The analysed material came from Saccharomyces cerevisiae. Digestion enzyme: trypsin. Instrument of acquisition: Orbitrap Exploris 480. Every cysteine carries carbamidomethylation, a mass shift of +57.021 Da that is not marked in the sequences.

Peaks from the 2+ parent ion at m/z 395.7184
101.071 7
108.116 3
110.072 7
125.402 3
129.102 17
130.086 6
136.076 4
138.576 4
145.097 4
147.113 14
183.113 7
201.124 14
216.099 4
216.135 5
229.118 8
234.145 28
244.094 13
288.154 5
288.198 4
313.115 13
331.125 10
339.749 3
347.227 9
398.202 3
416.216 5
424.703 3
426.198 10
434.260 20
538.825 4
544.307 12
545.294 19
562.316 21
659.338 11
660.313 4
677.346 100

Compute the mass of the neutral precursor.
Applying (m/z − 1.00728) × 2 yields 789.422 Da.

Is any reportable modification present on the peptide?
No, none.

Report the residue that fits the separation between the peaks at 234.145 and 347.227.
A gap of 113.082 fits leucine or isoleucine (L/I), residue mass 113.084.

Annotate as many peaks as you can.
677.35 y6, 234.15 y2, 562.32 y5, 434.26 y4, 545.29 y5-NH3, 129.10 y1-H2O, 201.12 a2, 147.11 y1, 313.12 DQS-H2O internal, 244.09 DQ internal, 544.31 y5-H2O, 659.34 y6-H2O, 426.20 b4-H2O, 331.13 DQS internal, 347.23 y3, 229.12 b2, 101.07 imm Q, 130.09 y1-NH3, 216.14 y2-H2O, 416.22 QSLS internal, 288.15 SLS internal, 216.10 QS internal, 660.31 y6-NH3

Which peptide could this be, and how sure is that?
IDQSLSK 0.98

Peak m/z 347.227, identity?
m/z 347.227 represents y3, namely the last 3 residues (LSK), charge 1+.

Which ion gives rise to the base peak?
The ion observed at m/z 677.346 is y6. It represents the last 6 residues (DQSLSK), charge 1+.

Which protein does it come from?
Small ribosomal subunit protein bS18m (RSM18, P40033), residues 41 to 47; the same sequence is also encoded elsewhere (other genes: 1).